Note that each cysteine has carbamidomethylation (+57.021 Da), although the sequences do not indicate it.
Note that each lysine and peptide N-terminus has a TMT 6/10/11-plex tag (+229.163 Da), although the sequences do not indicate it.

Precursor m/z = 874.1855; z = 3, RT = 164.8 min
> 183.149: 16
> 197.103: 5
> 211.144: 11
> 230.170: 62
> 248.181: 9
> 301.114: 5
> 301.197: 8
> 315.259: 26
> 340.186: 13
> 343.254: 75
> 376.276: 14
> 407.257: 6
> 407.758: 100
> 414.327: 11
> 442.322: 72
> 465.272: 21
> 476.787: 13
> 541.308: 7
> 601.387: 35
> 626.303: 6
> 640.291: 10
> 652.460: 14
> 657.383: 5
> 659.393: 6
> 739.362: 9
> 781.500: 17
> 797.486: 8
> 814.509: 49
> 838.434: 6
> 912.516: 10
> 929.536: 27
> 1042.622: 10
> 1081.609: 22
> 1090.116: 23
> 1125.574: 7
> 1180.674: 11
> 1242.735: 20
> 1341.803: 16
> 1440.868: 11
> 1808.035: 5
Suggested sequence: IVPLENGEVVVSLIN[Deamidated]GRPGAK (prob. 99%)
Formula: C112[13C]8H204N28[15N]2O34 | Species: Homo sapiens | Order taken from the database: P3-L4, N6-E8, S12-L13, G16-R17, P18-A20
Interpreted peaks:
> 183.149: 16 [internal PL-28]
> 197.103: 5 [n/a]
> 211.144: 11 [internal PL]
> 230.170: 62 [tag ion]
> 248.181: 9 [n/a]
> 301.114: 5 [internal ENG]
> 301.197: 8 [y(4)(2+)]
> 315.259: 26 [a(1)]
> 340.186: 13 [internal PLE]
> 343.254: 75 [b(1)]
> 376.276: 14 [y(1)]
> 407.257: 6 [n/a]
> 407.758: 100 [y(6)(2+)]
> 414.327: 11 [a(2)]
> 442.322: 72 [b(2)]
> 465.272: 21 [y(7)(2+)]
> 476.787: 13 [n/a]
> 541.308: 7 [n/a]
> 601.387: 35 [y(4)]
> 626.303: 6 [n/a]
> 640.291: 10 [internal PLENGE]
> 652.460: 14 [b(4)]
> 657.383: 5 [n/a]
> 659.393: 6 [n/a]
> 739.362: 9 [n/a]
> 781.500: 17 [b(5)]
> 797.486: 8 [y(6)-17]
> 814.509: 49 [y(6)]
> 838.434: 6 [n/a]
> 912.516: 10 [y(7)-17]
> 929.536: 27 [y(7)]
> 1042.622: 10 [y(8)]
> 1081.609: 22 [b(8)]
> 1090.116: 23 [y(19)(2+)]
> 1125.574: 7 [n/a]
> 1180.674: 11 [b(9)]
> 1242.735: 20 [y(10)]
> 1341.803: 16 [y(11)]
> 1440.868: 11 [y(12)]
> 1808.035: 5 [n/a]

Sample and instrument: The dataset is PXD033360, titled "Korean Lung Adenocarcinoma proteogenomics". The specimen is from Homo sapiens. Sample conditions: material: lung tissue; clinical group: never-smoker lung adenocarcinoma without EGFR or ALK alteration; extract: tryptic peptides, high-pH reversed-phase fraction, global proteome; fraction: 8. Protease used: trypsin. Which instrument and fragmentation? Q Exactive and HCD.